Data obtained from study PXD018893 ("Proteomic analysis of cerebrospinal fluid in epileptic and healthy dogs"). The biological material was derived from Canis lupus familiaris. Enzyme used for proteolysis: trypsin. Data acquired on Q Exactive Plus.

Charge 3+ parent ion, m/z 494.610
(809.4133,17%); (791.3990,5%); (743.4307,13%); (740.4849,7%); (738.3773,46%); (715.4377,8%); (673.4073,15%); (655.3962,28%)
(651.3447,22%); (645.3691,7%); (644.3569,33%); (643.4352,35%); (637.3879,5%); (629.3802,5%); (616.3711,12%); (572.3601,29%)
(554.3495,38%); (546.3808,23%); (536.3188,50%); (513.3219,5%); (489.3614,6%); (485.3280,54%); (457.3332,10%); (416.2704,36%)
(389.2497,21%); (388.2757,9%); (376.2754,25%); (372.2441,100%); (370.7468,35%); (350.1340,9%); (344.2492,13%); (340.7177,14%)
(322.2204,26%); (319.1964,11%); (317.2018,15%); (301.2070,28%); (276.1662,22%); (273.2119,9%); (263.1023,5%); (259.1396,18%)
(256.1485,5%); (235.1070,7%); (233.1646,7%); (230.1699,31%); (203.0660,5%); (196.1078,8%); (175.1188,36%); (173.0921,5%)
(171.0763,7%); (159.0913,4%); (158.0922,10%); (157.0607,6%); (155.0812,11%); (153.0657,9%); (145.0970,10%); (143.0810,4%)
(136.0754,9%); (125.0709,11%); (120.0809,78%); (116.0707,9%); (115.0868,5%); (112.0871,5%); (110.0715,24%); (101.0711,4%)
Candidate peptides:
  (+229.16)-AALSTASDFITR	99%
PTMs: a TMT 6/10/11-plex tag on the N-terminus | Elemental formula: C62[13C]4H109N16[15N]O21 | Monoisotopic mass: 1480.8088 Da | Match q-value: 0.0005 | Measured neutral mass: 1480.808 Da | Stretches of unproven order: none
What each peak is:
- 372.24: b2
- 120.08: immonium F
- 485.33: b3
- 536.32: y4
- 738.38: y6
- 554.35: b4-H2O
- 175.12: y1
- 230.17: intact tag
- 572.36: b4
- 655.40: b5-H2O
- 301.21: b1
- 276.17: y2
- 651.34: y5
- 389.25: y3
- 259.14: y2-NH3
- 809.41: y7
- 673.41: b5
- 344.25: a2
- 155.08: internal TA-H2O
- 158.09: y1-NH3
- 145.10: internal TA-CO
- 457.33: a3
- 350.13: internal SDF
- 273.21: a1
- 235.11: internal DF-CO
- 203.07: internal SD
- 263.10: internal DF
- 173.09: internal TA
- 791.40: y7-H2O
- 112.09: immonium R-NH3